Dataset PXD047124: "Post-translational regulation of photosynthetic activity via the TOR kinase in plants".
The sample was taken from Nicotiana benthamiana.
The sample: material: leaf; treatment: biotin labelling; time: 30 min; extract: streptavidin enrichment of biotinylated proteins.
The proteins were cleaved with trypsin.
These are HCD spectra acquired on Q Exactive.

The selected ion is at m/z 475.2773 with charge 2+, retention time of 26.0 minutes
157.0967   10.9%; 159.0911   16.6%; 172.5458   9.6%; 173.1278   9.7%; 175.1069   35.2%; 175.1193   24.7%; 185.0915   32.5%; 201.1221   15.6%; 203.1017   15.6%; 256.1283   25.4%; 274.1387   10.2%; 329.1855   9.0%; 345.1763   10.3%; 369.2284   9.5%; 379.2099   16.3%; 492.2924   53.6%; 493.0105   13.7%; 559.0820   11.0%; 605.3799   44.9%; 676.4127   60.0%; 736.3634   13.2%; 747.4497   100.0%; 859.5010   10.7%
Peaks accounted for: 175.1069 (a(2)); 175.1193 (y(1)); 185.0915 (b(2)-H2O); 203.1017 (b(2)); 256.1283 (b(3)-H2O); 274.1387 (b(3)); 345.1763 (b(4)); 379.2099 (y(3)); 492.2924 (y(4)); 605.3799 (y(5)); 676.4127 (y(6)); 747.4497 (y(7))
Peptide: TTAAIIFGR
P(correct): 99%
PTMs: none | Matched intensity: 77% | Bonds covered: 6 of 8 | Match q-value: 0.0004 | Neutral mass: 948.540 Da | Stretches of unproven order: F7-G8